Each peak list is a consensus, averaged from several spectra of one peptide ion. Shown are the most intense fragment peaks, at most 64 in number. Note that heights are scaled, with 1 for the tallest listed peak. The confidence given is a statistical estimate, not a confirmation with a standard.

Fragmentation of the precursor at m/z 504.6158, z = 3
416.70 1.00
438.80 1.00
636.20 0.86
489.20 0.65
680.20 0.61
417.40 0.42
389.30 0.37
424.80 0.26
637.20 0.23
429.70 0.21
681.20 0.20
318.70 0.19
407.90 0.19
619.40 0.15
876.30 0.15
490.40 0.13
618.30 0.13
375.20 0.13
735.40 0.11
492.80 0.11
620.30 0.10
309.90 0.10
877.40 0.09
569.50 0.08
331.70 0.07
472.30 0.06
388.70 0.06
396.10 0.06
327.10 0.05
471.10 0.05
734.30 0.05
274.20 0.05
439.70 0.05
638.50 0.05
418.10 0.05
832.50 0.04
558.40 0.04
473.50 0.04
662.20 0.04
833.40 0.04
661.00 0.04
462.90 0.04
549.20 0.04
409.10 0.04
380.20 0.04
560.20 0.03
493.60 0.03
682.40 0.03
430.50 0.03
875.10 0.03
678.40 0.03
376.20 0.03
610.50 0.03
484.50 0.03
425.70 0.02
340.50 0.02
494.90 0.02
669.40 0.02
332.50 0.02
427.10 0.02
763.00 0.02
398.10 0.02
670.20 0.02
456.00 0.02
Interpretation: GTTHLGLPVFNTVR
How sure: almost certain
Elemental formula: C68H110N20O19 | Theoretical neutral mass: 1510.8256 Da | Explained intensity: 69% | Bonds covered: 7 of 13 | Protein match: Succinate--CoA ligase [ADP-forming] subunit alpha (sucD, P0AGE9) | Taxon: Escherichia coli
Fragment assignments:
| m/z | ion |
|---|---|
| 274.20 | y2 |
| 318.70 | y5^2 |
| 375.20 | y3 |
| 376.20 | y3 iso1 |
| 389.30 | b8^2 |
| 416.70 | y7^2 |
| 429.70 | b9-H2O^2 |
| 438.80 | b9^2 |
| 489.20 | y4 |
| 490.40 | y4 iso1 |
| 492.80 | y9-H2O^2 |
| 558.40 | y10^2 |
| 636.20 | y5 |
| 637.20 | y5 iso1 |
| 680.20 | b7 |
| 681.20 | b7 iso1 |
| 735.40 | y6 |
| 832.50 | y7 |
| 876.30 | b9 |
| 877.40 | b9 iso1 |

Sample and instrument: The sample was obtained from Escherichia coli. Method used for fragmentation: CID. MS2 resolution: low (0.5 m/z tolerance).